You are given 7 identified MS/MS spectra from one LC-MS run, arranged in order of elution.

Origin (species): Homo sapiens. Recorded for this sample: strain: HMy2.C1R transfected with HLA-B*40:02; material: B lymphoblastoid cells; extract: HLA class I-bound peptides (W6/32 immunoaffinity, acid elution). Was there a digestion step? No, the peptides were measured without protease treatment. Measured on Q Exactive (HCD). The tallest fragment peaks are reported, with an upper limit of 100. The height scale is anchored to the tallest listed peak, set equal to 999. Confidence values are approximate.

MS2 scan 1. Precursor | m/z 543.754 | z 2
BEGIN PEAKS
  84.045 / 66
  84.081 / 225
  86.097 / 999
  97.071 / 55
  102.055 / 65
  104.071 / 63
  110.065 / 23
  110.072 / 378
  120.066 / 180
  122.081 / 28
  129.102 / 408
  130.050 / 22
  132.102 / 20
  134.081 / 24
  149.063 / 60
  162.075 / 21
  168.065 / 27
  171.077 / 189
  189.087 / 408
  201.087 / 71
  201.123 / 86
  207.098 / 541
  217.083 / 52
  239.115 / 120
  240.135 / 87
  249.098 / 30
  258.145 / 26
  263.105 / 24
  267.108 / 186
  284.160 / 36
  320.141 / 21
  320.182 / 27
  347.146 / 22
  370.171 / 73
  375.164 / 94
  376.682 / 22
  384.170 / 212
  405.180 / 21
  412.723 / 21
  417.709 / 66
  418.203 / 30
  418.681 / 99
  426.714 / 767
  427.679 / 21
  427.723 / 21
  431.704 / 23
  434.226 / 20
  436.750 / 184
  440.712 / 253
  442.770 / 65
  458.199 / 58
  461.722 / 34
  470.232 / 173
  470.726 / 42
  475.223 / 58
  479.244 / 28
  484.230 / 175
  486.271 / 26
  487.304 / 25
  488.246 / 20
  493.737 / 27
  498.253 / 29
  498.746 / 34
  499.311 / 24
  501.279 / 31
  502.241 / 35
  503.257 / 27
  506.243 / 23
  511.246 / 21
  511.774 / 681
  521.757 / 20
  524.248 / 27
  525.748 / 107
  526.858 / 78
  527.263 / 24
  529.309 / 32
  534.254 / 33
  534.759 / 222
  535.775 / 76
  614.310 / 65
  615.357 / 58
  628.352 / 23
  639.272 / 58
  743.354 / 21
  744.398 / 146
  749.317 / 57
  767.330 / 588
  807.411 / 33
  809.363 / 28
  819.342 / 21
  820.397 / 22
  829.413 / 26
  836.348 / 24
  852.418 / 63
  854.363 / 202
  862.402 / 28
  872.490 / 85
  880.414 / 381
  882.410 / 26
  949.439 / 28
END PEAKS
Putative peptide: HEKEDGAIST
P(correct): 90%
Alternatives: none close
Elemental formula: C44H71N13O19; Intensity explained: 54%; Protein's organism: Homo sapiens
Fragment matches: 120.066: y1, 207.098: y2, 320.182: y3, 820.397: y8, 949.439: y9, 475.223: y9++, 267.108: b2, 524.248: b4, 639.272: b5, 320.141: b5++, 767.330: b7, 384.170: b7++, 880.414: b8, 440.712: b8++, 484.230: b9++, 102.055: y1-H2O, 189.087: y2-H2O, 249.098: b2-H2O, 506.243: b4-H2O, 749.317: b7-H2O, 375.164: b7-H2O++, 862.402: b8-H2O, 431.704: b8-H2O++, 239.115: a2, 852.418: a8, 534.759: prec-H2O++, 201.123: internal IS, 240.135: internal EK-H2O, 258.145: internal EK, 84.045: immonium E-H2O, 84.081: immonium K-NH3, 86.097: immonium L/I, 110.072: immonium H

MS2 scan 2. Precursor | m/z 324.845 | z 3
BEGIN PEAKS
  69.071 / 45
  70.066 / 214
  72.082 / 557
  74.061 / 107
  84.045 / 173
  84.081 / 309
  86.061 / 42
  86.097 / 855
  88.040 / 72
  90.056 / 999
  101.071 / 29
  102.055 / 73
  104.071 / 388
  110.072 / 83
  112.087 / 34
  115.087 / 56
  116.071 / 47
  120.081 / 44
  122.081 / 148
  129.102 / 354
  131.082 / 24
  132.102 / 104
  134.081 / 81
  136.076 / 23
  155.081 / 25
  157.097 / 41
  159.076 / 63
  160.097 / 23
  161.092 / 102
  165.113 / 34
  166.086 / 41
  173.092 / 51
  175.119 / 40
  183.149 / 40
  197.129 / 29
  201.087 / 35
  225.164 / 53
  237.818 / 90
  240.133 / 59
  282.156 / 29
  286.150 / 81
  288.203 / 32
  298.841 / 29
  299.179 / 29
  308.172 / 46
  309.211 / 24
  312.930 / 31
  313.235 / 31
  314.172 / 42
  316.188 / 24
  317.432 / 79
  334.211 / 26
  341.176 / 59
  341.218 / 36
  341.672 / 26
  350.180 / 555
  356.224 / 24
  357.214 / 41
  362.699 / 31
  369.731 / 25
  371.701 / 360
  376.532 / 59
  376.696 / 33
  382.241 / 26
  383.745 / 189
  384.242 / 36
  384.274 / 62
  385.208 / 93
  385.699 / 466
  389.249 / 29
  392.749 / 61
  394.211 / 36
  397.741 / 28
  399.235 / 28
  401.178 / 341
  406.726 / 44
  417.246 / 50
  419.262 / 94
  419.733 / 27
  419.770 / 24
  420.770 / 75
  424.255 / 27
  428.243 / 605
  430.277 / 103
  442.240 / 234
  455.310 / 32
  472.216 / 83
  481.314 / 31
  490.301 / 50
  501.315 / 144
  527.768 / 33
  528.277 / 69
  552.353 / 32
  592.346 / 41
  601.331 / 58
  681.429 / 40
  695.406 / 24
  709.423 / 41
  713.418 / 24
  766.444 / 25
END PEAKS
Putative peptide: REDAARAIA
P(correct): 99%
Alternatives: none close
Elemental formula: C39H69N15O14; Intensity explained: 40%; Protein's organism: Homo sapiens
Fragment matches: 90.056: y1, 430.277: y4, 501.315: y5, 286.150: b2, 401.178: b3, 472.216: b4, 350.180: b6++, 385.699: b7++, 442.240: b8++, 341.176: b6-H2O++, 376.696: b7-H2O++, 84.045: immonium E-H2O, 86.097: immonium L/I, 88.040: immonium D, 102.055: immonium E, 112.087: immonium R-NH3

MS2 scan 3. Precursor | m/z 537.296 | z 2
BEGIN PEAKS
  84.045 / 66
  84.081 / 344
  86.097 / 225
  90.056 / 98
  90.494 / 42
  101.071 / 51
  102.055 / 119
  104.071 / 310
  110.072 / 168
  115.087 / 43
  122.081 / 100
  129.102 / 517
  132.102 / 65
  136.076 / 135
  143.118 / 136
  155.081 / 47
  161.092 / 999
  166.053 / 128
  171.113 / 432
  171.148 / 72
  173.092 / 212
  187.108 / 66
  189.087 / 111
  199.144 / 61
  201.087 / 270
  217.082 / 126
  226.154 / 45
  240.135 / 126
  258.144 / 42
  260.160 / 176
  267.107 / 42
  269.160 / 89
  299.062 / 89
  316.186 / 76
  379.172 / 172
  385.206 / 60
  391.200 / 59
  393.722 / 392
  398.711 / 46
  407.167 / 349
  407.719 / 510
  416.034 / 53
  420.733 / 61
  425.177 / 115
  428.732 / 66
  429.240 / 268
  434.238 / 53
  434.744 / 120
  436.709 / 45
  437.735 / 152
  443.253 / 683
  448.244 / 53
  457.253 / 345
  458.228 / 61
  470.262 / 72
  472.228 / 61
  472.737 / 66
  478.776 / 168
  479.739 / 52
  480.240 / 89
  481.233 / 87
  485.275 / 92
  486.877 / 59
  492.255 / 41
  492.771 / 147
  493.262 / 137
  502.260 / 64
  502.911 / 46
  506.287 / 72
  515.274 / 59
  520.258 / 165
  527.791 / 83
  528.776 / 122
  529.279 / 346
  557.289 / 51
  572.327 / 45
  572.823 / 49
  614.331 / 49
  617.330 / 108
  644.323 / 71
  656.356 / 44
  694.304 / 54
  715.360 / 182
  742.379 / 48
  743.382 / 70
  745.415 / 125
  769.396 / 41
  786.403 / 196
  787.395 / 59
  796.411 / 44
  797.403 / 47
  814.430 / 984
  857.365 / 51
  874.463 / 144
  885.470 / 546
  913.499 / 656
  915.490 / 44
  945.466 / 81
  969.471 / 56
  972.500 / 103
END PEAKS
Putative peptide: KEKEEAVVAA
P(correct): 99%
Alternatives: none close
Elemental formula: C46H80N12O17; Intensity explained: 33%; Protein's organism: Homo sapiens
Fragment matches: 90.056: y1, 161.092: y2, 260.160: y3, 258.144: b2, 644.323: b5, 715.360: b6, 814.430: b7, 407.719: b7++, 913.499: b8, 457.253: b8++, 492.771: b9++, 240.135: b2-H2O, 797.403: b7-NH3, 398.711: b7-H2O++, 448.244: b8-H2O++, 84.045: immonium E-H2O, 84.081: immonium K-NH3, 102.055: immonium E

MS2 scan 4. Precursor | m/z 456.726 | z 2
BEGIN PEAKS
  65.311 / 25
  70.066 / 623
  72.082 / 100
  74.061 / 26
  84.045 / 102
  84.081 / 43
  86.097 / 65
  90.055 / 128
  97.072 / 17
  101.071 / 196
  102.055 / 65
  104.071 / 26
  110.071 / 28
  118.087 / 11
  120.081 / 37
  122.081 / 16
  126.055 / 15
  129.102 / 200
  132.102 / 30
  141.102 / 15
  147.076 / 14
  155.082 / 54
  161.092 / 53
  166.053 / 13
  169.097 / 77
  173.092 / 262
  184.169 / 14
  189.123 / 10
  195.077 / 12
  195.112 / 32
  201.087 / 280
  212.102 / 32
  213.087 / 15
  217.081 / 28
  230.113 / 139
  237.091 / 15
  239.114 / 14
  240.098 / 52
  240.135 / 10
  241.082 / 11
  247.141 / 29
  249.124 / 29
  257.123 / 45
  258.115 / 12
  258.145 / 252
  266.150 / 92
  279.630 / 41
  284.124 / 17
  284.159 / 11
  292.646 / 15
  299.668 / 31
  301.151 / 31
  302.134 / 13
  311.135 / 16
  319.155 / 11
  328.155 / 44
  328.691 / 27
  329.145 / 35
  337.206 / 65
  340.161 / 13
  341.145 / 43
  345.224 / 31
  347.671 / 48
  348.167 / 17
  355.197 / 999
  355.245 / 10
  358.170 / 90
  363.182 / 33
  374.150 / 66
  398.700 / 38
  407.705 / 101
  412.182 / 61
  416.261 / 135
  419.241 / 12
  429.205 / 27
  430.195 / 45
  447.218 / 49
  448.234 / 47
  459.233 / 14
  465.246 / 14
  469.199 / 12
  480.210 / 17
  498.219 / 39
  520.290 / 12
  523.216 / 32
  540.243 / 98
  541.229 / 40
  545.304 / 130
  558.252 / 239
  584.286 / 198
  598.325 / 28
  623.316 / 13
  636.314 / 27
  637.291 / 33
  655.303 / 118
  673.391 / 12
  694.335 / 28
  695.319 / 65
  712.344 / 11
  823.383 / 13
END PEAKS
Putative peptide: AETQQPPAA
P(correct): 99%
Alternatives: none close
Elemental formula: C38H61N11O15; Intensity explained: 62%; Protein's organism: Homo sapiens
Fragment matches: 90.055: y1, 161.092: y2, 258.145: y3, 355.197: y4, 201.087: b2, 302.134: b3, 430.195: b4, 558.252: b5, 655.303: b6, 240.135: y3-H2O, 284.124: b3-H2O, 412.182: b4-H2O, 540.243: b5-H2O, 541.229: b5-NH3, 637.291: b6-H2O, 173.092: a2, 141.102: internal PA-CO, 169.097: internal PA, 195.112: internal PP, 212.102: internal TQ-H2O, 230.113: internal TQ, 257.123: internal QQ, 266.150: internal PPA, 340.161: internal TQQ-H2O, 358.170: internal TQQ, 70.066: immonium P, 74.061: immonium T, 84.045: immonium E-H2O, 101.071: immonium Q, 102.055: immonium E

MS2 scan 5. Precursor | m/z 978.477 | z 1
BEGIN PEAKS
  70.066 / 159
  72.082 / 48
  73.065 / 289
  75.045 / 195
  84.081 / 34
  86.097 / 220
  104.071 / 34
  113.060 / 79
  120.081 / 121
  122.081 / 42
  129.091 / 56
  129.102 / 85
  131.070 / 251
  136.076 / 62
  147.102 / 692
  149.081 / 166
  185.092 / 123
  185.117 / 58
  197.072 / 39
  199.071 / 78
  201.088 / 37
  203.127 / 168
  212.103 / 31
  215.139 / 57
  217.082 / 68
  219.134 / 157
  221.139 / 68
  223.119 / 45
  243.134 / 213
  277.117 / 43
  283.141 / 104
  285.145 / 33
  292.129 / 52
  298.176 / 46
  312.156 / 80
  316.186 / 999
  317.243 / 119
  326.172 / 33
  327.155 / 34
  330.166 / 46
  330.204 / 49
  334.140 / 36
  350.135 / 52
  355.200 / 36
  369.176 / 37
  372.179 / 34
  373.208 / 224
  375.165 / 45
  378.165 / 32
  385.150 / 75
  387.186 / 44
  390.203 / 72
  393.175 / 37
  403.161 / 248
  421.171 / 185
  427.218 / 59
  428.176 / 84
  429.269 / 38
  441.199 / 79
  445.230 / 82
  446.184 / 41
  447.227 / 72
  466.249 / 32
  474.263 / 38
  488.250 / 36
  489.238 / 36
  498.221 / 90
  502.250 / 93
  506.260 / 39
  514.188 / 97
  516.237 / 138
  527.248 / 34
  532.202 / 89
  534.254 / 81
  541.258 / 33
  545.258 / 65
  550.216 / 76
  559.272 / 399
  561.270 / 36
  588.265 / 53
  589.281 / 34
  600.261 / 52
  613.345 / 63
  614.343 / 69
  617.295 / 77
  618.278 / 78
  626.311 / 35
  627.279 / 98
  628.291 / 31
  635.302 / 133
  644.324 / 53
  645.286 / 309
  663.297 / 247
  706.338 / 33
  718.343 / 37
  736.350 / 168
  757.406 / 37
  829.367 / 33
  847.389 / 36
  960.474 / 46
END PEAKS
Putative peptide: LEFGSEPSL
P(correct): 99%
Alternatives: none close
Elemental formula: C44H67N9O16; Intensity explained: 37%; Protein's organism: Homo sapiens
Fragment matches: 219.134: y2, 316.186: y3, 445.230: y4, 589.281: y6, 736.350: y7, 243.134: b2, 390.203: b3, 447.227: b4, 534.254: b5, 663.297: b6, 847.389: b8, 298.176: y3-H2O, 427.218: y4-H2O, 718.343: y7-H2O, 645.286: b6-H2O, 829.367: b8-H2O, 215.139: a2, 506.260: a5, 635.302: a6, 960.474: prec-H2O, 292.129: internal FGS, 334.140: internal EFG, 421.171: internal EFGS, 70.066: immonium P, 86.097: immonium L/I, 120.081: immonium F

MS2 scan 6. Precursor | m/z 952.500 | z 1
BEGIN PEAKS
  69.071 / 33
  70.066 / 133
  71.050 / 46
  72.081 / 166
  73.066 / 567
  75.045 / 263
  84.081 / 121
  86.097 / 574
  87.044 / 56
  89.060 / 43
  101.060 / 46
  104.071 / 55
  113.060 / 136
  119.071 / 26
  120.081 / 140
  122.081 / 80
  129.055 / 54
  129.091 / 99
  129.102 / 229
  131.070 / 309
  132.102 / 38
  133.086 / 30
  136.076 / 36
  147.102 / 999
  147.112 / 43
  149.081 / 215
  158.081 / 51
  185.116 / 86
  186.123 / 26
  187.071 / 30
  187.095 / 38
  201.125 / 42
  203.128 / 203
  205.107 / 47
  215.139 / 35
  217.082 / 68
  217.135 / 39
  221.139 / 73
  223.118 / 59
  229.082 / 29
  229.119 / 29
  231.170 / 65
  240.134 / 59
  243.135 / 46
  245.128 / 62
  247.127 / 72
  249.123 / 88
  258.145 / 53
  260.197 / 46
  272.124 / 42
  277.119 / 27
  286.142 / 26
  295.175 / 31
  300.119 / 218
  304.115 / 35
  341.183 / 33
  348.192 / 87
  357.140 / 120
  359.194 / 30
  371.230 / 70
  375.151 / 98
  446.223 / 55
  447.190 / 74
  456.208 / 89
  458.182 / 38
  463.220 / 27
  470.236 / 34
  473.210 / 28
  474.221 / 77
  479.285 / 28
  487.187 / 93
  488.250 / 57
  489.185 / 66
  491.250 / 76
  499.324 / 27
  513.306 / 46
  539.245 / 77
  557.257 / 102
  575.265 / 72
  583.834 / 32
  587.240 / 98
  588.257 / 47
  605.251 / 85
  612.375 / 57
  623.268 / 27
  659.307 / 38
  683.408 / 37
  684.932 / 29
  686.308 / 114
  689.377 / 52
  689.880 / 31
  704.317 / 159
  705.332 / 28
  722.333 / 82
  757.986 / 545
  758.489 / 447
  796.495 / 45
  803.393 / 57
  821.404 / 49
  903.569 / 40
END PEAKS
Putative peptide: SESAVTFVL
P(correct): 99%
Alternatives: none close
Elemental formula: C43H69N9O15; Intensity explained: 23%; Protein's organism: Homo sapiens
Fragment matches: 132.102: y1, 231.170: y2, 479.285: y4, 217.082: b2, 304.115: b3, 375.151: b4, 474.221: b5, 575.265: b6, 722.333: b7, 821.404: b8, 357.140: b4-H2O, 456.208: b5-H2O, 557.257: b6-H2O, 704.317: b7-H2O, 803.393: b8-H2O, 446.223: a5, 240.134: internal SAV-H2O, 258.145: internal SAV, 348.192: internal VTF, 359.194: internal SAVT, 72.081: immonium V, 86.097: immonium L/I, 120.081: immonium F

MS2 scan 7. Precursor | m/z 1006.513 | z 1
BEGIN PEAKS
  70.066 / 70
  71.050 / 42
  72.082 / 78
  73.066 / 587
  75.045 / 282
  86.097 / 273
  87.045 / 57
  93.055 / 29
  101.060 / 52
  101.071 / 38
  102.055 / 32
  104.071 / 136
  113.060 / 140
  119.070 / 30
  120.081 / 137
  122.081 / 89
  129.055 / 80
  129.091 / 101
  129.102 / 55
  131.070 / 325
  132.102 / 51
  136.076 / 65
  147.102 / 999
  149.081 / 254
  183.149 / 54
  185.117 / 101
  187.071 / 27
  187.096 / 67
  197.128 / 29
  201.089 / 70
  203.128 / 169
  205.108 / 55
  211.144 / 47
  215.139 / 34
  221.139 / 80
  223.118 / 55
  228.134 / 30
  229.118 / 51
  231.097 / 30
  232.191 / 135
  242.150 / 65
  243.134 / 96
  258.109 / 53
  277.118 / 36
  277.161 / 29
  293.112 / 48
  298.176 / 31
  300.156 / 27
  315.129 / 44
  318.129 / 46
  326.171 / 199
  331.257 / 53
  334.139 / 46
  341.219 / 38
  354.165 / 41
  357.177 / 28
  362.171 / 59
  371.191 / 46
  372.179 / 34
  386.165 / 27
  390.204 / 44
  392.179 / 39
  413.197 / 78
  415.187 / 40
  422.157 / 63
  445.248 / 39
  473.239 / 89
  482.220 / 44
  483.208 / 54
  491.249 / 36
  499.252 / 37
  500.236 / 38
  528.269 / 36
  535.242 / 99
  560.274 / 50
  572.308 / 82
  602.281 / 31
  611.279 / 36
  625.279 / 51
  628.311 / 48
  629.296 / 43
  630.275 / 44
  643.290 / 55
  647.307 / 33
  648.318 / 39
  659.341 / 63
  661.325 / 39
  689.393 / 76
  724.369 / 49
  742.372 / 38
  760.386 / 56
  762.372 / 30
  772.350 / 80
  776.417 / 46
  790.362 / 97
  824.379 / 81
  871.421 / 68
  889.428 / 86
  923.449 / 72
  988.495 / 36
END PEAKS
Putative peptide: TESPIDFVV
P(correct): 99%
Alternatives: none close
Elemental formula: C46H71N9O16; Intensity explained: 16%
Fragment matches: 689.393: y6, 776.417: y7, 231.097: b2, 318.129: b3, 415.187: b4, 528.269: b5, 643.290: b6, 790.362: b7, 889.428: b8, 625.279: b6-H2O, 772.350: b7-H2O, 871.421: b8-H2O, 988.495: prec-H2O, 70.066: immonium P, 72.082: immonium V, 86.097: immonium L/I, 102.055: immonium E, 120.081: immonium F